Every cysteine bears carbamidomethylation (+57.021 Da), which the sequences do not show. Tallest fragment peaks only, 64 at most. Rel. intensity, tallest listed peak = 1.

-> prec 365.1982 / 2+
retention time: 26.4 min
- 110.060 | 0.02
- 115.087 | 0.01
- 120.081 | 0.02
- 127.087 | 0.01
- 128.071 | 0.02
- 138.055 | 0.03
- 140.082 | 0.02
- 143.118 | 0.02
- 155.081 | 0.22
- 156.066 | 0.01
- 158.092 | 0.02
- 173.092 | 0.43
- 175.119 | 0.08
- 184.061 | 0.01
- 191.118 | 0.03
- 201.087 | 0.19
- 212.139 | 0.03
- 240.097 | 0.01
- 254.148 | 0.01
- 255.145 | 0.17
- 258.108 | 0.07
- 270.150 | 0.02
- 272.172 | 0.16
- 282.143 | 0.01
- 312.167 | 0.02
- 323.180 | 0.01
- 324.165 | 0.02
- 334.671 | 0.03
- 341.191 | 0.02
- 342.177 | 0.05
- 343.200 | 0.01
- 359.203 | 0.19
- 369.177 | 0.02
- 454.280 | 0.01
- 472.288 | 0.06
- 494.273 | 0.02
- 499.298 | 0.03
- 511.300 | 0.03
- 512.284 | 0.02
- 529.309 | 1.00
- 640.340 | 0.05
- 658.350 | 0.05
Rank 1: AEGLSPR
Certainty: confident
Alternative assignments: none found
Mods: none; Bond coverage: 6 of 6; Precursor neutral mass: 728.382 Da
Fragment ions: y_1+ (175.119), y_2+ (272.172), y_3+ (359.203), y_4+ (472.288), y_5+ (529.309), y_6+ (658.350), b_2+ (201.087), b_3+ (258.108), y_1-NH3+ (158.092), y_2-NH3+ (255.145), y_3-H2O+ (341.191), y_3-NH3+ (342.177), y_4-H2O+ (454.280), y_5-H2O+ (511.300), y_5-NH3+ (512.284), y_6-H2O+ (640.340), b_3-H2O+ (240.097), a_2+ (173.092)

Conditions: Source organism: Homo sapiens. The technique used to fragment the peptides was HCD.